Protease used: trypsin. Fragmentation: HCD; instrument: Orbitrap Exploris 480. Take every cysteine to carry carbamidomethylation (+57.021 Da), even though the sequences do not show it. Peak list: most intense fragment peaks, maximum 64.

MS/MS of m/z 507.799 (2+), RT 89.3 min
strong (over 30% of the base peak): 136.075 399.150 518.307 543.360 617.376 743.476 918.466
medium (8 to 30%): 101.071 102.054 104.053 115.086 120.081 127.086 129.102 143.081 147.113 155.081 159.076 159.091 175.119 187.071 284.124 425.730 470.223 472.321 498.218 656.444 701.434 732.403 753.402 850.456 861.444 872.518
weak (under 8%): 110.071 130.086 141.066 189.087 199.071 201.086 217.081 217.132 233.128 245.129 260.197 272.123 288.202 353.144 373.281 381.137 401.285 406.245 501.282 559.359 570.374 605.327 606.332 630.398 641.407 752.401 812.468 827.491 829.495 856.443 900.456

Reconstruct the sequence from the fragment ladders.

For precursor m/z 507.799 and charge 2+: neutral mass 1013.583 Da.

Here is the y series, read from the C-terminus and starting from water plus a proton (19.018):
y1 175.119: +156.101 = R
y2 288.202: +113.083 = L/I
y3 401.285: +113.083 = L/I
y4 472.321: +71.036 = A
y5 543.360: +71.039 = A
y6 656.444: +113.084 = L/I
y7 743.476: +87.032 = S
y8 872.518: +129.042 = E
Mass difference, last y ion to MH+: 142.07 = maybe A + A

Beginning at a proton (1.007), read the b ions from the N-terminus:
b2 143.081: +142.074 = maybe A + A
b3 272.123: +129.042 = E

Partial sequence: <gap 142.074>ESLAALLR. Mass does not tell L from I, so L stands for either.

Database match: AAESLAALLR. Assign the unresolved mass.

Gap 142.074 -> AA (142.074)
The whole peptide comes to 1013.587 Da, against 1013.583 measured.

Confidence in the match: very strong, 99%
Ions assigned: 102.054 immonium E | 115.086 a2 | 143.081 b2 | 175.119 y1 | 272.123 b3 | 288.202 y2 | 401.285 y3 | 472.321 y4 | 543.360 y5 | 656.444 y6 | 743.476 y7 | 872.518 y8
Likely interfering peptide: DAQAAWLLK, charge 2, m/z 508.28; its peaks: 147.113 y1 | 187.071 b2 | 260.197 y2 | 373.281 y3 | 559.359 y4 | 630.398 y5 | 701.434 y6 | 829.495 y7